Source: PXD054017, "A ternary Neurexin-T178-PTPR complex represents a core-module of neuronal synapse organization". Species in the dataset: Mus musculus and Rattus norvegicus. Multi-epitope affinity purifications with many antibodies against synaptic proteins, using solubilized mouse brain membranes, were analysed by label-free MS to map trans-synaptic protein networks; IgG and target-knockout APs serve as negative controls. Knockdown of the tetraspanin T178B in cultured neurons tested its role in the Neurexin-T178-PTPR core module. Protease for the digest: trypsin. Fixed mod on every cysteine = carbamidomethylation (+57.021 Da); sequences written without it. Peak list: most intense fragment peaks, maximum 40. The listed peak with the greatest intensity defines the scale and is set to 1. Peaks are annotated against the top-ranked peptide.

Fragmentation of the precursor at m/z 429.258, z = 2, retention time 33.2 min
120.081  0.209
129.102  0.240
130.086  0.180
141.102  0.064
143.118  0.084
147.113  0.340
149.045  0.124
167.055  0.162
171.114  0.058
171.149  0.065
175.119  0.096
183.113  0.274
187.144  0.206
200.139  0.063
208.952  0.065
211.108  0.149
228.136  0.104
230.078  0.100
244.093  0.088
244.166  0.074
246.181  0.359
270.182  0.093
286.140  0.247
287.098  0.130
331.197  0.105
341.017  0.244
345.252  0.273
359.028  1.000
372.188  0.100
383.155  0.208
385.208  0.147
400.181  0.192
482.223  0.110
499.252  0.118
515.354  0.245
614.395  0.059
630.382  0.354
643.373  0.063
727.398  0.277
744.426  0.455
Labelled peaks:
- y1, 147.113
- y2, 246.181
- y3, 345.252
- y5, 515.354
- y6, 630.382
- y7, 744.426
- b2, 228.136
- b4, 400.181
- y1-H2O, 129.102
- y1-NH3, 130.086
- y7-NH3, 727.398
- b2-NH3, 211.108
- b4-NH3, 383.155
- a2, 200.139
- a4, 372.188
- internal-GI-CO, 143.118
- internal-GI, 171.114
- internal-ND, 230.078
- internal-GIV, 270.182
- internal-DGI, 286.140
- internal-NDG, 287.098
- internal-DGIV, 385.208
Ranked matches:
1. LNDGIVVK | 0.99
Chemical formula: C38H68N10O12 | Calculated monoisotopic mass: 856.5018 Da | Intensity explained: 58% | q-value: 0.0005 | Measured neutral mass: 856.501 Da | Order not fixed by the main ion series: none